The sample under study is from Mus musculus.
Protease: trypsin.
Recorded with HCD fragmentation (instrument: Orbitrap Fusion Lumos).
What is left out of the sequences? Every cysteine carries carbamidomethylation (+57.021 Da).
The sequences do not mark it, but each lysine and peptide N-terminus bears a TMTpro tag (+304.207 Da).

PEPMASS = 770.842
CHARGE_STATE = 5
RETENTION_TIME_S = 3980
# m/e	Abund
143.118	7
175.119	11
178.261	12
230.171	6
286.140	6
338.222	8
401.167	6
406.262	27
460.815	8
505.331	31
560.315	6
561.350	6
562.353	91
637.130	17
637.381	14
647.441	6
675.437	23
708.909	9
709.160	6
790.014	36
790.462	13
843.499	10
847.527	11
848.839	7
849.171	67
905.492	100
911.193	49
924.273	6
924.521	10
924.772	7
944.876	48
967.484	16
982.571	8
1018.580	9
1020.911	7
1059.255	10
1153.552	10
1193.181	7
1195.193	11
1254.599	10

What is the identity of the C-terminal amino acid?
R (arginine).

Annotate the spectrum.
175.119 is y1; 286.140 is int. GID; 401.167 is int. GIDD; 406.262 is b1; 460.815 is y5(2+); 505.331 is b2; 562.353 is b3; 647.441 is a4; 675.437 is b4; 790.014 is y8(2+); 790.462 is b5; 847.527 is y9(2+); 849.171 is y16(3+); 905.492 is b6; 911.193 is y18(3+); 944.876 is y19(3+); 982.571 is y20(3+); 1018.580 is b7; 1020.911 is y21(3+); 1059.255 is y22(3+)

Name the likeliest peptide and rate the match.
TVGIDDLTGEPLIQREDDKPETVIKR
Match confidence: 99%
Close rivals: none

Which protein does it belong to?
GTP:AMP phosphotransferase AK3, mitochondrial (Ak3, Q9WTP7), residues 147 to 172.

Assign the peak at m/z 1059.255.
The m/z 1059.255 peak is y22(3+), meaning the last 22 residues (DDLTGEPLIQREDDKPETVIKR), charge 3+.

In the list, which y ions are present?
y1, y5, y8, y9, y16, y18, y19, y20, y21 and y22.